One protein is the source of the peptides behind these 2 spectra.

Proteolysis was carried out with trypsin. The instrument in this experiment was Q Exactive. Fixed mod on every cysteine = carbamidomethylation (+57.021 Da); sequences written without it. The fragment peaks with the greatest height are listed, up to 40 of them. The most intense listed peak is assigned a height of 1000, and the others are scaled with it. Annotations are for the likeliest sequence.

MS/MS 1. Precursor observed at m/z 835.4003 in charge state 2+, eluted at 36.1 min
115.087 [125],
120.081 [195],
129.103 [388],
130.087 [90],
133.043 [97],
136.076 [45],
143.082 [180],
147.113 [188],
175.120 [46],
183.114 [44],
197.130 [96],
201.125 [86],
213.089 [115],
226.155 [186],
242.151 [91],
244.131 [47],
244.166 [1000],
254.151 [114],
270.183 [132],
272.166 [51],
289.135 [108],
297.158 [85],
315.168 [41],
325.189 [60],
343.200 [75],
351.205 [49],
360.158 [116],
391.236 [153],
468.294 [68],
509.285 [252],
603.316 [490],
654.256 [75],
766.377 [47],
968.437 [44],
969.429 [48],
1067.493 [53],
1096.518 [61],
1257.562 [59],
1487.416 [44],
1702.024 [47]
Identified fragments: [(147.113, "y1"), (244.166, "y2"), (391.236, "y3"), (603.316, "y5"), (766.377, "y6"), (968.437, "y8"), (1096.518, "y9"), (143.082, "b2"), (242.151, "b3"), (343.200, "b4"), (1067.493, "b10"), (129.103, "y1-18"), (130.087, "y1-17"), (226.155, "y2-18"), (325.189, "b4-18"), (115.087, "a2"), (183.114, "int(VT-18)"), (201.125, "int(VT)"), (213.089, "int(PD)"), (244.131, "int(KD)"), (289.135, "int(CK)"), (360.158, "int(PDF)"), (120.081, "imm(F)"), (133.043, "imm(C(cam))"), (136.076, "imm(Y)")]
Best candidate: AAVTACKDSYPDFPK (firm)

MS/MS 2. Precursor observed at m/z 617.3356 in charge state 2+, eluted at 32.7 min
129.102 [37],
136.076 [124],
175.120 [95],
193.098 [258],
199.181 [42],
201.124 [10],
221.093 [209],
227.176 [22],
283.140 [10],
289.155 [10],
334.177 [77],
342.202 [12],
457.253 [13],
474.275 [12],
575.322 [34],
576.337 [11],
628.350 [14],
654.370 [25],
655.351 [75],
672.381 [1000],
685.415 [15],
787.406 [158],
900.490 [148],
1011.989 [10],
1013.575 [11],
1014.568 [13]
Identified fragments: [(175.120, "y1"), (474.275, "y4"), (575.322, "y5"), (672.381, "y6"), (787.406, "y7"), (900.490, "y8"), (1013.575, "y9"), (221.093, "b2"), (334.177, "b3"), (457.253, "y4-17"), (654.370, "y6-18"), (655.351, "y6-17"), (193.098, "a2"), (199.181, "int(II-28)"), (227.176, "int(II)"), (342.202, "int(IID)"), (136.076, "imm(Y)")]
Best candidate: GYIIDPTNGKR (firm)

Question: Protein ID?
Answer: DUF2147 domain-containing protein (FUT82_13195, A0A0B7GRJ3, Treponema phagedenis).

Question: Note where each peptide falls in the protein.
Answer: AAVTACKDSYPDFPK (65-79), GYIIDPTNGKR (108-118).

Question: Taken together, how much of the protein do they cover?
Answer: They cover 14% of the protein, 26 of its 180 residues.